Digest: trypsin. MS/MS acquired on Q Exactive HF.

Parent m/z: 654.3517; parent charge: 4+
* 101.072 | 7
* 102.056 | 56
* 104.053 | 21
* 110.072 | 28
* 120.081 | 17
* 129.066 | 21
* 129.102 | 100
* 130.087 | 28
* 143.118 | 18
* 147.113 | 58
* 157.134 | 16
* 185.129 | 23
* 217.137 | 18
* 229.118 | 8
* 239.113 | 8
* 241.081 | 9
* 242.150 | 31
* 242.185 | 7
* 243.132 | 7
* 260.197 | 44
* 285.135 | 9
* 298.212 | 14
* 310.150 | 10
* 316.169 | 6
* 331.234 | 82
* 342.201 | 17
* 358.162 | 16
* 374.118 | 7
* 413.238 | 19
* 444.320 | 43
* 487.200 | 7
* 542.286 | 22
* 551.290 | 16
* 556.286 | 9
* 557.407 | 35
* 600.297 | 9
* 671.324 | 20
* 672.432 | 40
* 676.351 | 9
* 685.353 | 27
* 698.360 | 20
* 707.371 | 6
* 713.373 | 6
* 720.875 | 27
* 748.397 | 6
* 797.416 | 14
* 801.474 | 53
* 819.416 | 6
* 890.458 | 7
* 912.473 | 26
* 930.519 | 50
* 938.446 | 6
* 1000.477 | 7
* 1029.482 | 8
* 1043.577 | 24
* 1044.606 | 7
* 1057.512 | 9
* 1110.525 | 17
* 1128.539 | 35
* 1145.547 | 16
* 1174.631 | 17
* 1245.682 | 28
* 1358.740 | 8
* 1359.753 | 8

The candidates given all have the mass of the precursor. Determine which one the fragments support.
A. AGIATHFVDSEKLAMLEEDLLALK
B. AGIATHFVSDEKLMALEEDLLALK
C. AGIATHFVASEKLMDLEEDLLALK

The answer is AGIATHFVDSEKLAMLEEDLLALK, option A.

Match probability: 0.99
Peak annotations: 101.072 is a2, 102.056 is immonium E, 104.053 is immonium M, 110.072 is immonium H, 120.081 is immonium F, 129.066 is b2, 129.102 is y1-18, 130.087 is y1-17, 147.113 is y1, 157.134 is internal IA-28, 185.129 is internal IA, 229.118 is internal DL, 239.113 is internal TH, 242.150 is b3, 242.185 is y2-18, 243.132 is internal LE, 260.197 is y2, 285.135 is internal HF, 298.212 is internal LLA, 310.150 is internal ATH, 316.169 is internal LAM, 331.234 is y3, 342.201 is internal DLL, 358.162 is internal EDL, 374.118 is internal EED, 413.238 is internal DLLA, 444.320 is y4, 487.200 is internal LEED, 551.290 is b6, 557.407 is y5, 672.432 is y6, 676.351 is b13-18^2, 685.353 is b13^2, 698.360 is b7, 720.875 is b14^2, 797.416 is b8, 801.474 is y7, 912.473 is b9, 930.519 is y8, 1029.482 is b19^2, 1110.525 is b11-18, 1128.539 is b11, 1174.631 is y10, 1245.682 is y11, 1358.740 is y12, 1359.753 is y12 M+1